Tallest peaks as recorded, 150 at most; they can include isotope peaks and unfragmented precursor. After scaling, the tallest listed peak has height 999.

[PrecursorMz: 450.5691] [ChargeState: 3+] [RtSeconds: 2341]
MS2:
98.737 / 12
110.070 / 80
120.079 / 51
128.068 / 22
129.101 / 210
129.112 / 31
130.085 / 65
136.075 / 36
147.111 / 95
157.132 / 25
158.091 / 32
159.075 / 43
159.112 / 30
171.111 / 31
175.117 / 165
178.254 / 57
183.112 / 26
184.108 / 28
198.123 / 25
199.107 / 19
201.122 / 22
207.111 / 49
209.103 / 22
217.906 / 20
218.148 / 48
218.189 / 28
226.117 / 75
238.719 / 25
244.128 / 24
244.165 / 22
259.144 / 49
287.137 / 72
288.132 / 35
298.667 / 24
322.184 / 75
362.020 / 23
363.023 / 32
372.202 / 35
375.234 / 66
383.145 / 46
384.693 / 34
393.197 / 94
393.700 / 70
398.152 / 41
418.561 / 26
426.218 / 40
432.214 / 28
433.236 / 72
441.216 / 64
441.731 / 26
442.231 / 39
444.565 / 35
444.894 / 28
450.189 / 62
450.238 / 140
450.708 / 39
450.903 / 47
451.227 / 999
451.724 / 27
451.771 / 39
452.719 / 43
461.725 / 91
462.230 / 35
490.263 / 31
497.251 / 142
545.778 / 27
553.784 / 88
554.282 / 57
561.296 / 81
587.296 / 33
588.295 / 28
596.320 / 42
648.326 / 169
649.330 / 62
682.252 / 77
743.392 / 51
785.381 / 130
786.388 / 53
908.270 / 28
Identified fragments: y1 +R (175.117), y3 +LS (375.234), y4 +D (490.263), y5 +A (561.296), y6 +S (648.326), y7 +H (785.381), y7 2+ (393.197), y8 2+ +H (461.725), y9 2+ +A (497.251), y10 2+ +L (553.784), b2 +DK (244.128), y1-NH3 (158.091), y8-H2O 2+ (452.719), b2-H2O (226.117), prec-H2O 3+ (444.565), internal LAH (322.184), imm. H (110.070), imm. R (129.112), y7 2+ 13C (393.700), y8 2+ 13C (462.230), y10 2+ 13C (554.282), y6 13C (649.330), y7 13C (786.388)
Possible sequences:
1. DKLAHHSADLSR (prob. 0.99)
Modifications: none
Chemical formula: C56H92N20O19
Precursor error: +0.5 ppm
Bonds covered: 9 of 11
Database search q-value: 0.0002
Order not shown by the fragments: D1-K2, L10-S11

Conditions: Experimental condition: organism: Saccharomyces cerevisiae. Proteins were digested with trypsin. Fragmented using HCD.